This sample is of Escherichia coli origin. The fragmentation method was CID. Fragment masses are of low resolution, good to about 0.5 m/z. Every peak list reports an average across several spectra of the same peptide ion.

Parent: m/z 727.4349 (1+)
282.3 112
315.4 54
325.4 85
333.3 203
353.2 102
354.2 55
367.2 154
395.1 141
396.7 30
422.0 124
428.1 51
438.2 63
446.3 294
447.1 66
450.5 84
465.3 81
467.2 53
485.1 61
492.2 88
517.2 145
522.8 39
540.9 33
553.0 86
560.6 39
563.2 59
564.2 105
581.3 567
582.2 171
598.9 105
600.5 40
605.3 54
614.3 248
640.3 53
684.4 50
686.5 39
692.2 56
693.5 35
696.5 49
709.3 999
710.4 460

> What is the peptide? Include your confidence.
LPAIADK
Estimated confidence: 99%

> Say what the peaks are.
333.3	y3
446.3	y4
517.2	y5
614.3	y6
282.3	b3
395.1	b4
581.3	b6
367.2	a4
709.3	precursor-H2O
447.1	y4 isotope
582.2	b6 isotope

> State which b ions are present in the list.
b3, b4 and b6.